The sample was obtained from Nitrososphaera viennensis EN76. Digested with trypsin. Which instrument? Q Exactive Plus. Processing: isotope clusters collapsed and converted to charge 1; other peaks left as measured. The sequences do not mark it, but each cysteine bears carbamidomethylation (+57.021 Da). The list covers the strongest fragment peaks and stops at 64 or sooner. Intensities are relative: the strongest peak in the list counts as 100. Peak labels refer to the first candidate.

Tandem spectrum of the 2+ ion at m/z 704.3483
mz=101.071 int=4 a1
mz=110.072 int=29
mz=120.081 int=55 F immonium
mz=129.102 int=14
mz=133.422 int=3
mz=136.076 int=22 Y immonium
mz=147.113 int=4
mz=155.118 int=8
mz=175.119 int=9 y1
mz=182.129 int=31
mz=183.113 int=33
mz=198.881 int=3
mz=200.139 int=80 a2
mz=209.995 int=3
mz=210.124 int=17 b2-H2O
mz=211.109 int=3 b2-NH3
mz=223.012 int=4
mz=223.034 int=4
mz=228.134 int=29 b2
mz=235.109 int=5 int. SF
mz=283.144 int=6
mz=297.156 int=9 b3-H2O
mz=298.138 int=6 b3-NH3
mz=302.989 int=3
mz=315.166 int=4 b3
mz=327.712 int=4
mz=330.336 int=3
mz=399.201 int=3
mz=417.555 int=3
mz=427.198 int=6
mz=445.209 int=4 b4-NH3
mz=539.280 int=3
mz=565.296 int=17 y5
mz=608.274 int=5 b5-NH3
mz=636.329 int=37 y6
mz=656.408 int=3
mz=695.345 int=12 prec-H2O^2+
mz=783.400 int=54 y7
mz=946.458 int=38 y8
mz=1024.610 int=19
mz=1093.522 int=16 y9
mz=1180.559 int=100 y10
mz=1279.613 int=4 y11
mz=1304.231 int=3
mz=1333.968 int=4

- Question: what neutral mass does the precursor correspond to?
  Mass (neutral) 1406.682 Da, computed as (m/z − 1.00728) × 2.

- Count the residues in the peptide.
  The peptide is 12 residues long.

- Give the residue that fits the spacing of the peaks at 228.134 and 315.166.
  The match is serine (S): gap 87.032, residue mass 87.032.

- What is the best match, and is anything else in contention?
  * QVSFYFATTSTR [confident]

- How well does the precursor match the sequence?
  The error is -0.7 ppm, given a calculated m/z of 704.3488.